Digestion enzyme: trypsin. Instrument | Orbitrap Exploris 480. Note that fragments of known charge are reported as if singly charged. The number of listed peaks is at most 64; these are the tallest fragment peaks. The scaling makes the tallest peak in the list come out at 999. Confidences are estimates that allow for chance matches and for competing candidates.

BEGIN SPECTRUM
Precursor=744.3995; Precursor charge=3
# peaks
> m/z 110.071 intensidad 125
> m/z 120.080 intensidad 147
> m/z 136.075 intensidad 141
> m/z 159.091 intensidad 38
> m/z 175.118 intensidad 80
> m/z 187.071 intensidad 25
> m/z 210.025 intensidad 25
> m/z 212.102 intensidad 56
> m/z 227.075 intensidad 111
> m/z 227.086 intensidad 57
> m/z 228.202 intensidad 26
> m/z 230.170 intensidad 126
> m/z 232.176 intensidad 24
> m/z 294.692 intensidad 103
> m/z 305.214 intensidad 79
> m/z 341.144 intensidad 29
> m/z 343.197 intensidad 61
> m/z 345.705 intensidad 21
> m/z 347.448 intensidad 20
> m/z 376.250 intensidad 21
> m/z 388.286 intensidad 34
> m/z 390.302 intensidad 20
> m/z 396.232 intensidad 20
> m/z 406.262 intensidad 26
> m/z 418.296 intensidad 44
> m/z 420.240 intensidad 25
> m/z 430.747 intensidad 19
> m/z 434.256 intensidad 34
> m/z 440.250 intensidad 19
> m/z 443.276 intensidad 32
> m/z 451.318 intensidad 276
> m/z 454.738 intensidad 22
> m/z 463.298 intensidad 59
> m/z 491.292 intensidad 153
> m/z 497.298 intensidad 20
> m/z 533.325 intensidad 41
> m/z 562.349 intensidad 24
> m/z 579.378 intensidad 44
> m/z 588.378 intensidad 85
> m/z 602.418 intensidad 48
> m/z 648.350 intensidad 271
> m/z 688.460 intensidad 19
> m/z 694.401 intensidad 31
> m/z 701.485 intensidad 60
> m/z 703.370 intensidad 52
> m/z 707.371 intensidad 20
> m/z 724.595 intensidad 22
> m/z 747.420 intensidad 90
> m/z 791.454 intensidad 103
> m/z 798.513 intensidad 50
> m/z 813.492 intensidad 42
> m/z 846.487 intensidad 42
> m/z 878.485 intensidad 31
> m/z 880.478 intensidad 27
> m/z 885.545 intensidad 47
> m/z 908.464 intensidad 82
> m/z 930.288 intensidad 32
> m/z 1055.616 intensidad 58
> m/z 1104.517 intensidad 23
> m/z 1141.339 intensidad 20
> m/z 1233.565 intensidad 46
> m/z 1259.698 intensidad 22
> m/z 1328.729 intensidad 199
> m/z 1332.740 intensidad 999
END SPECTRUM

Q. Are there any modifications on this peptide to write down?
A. Yes. The peptide carries the following: a TMTpro tag on the N-terminus and a TMTpro tag on K14.

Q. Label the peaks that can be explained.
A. 451.318 is y1 +K(tmtpro), 579.378 is y2 +Q, 694.401 is y3 +D, 791.454 is y4 +P, 396.232 is y4++, 878.485 is y5 +S, 418.296 is b1 +(tmtpro)-I, 533.325 is b2 +D, 648.350 is b3 +D, 908.464 is b5 +PY, 562.349 is y2-NH3, 430.747 is y5-H2O++, 390.302 is a1, 341.144 is int PDQ, 120.080 is immonium F, 136.075 is immonium Y, 305.214 is cleaved tag

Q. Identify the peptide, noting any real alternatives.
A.
1) (tmtpro)-IDDPYQIGFSPDQK(tmtpro) [very strong]

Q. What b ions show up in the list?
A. b1, b2, b3 and b5.

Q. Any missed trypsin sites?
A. Zero.

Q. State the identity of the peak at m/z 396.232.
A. Ion y4++ is the peak at m/z 396.232: the last 4 residues (PDQK), charge 2+.